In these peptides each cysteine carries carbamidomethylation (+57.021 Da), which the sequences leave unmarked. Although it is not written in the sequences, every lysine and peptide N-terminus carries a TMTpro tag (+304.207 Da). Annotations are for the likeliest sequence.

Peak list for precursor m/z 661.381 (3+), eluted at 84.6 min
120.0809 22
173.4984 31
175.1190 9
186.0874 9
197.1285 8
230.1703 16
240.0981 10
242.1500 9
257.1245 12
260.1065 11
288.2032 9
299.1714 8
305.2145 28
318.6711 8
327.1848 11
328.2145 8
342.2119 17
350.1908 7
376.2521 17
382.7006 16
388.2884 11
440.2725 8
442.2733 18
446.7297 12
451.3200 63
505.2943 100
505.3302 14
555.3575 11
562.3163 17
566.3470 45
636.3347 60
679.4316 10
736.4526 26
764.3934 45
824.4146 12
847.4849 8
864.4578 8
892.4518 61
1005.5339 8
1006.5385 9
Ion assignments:
mz,ion
186.0874,internal QG
242.1500,internal QI
257.1245,internal QQ
260.1065,internal MQ
299.1714,internal LQG
305.2145,tag ion
376.2521,b1
451.3200,y1
505.2943,b2
566.3470,y2
636.3347,b3
679.4316,y3
736.4526,y4
764.3934,b4
847.4849,y5-NH3
864.4578,a5
892.4518,b5
1005.5339,b6
1006.5385,b6 iso1
Best hit: AEMQQILQGLDK (confidence 0.99)
Modifications: only the fixed ones
Calculated mass: 1981.1163 Da
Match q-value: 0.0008
Species: Rattus norvegicus
Measured neutral mass: 1981.121 Da
Order taken from the database: L7-Q8

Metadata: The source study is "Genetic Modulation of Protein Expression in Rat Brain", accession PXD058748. The analysed material came from Rattus norvegicus. Recorded for this sample: material: whole brain. Digested with trypsin. The fragmentation method was HCD, and the measurements were made on Orbitrap Fusion.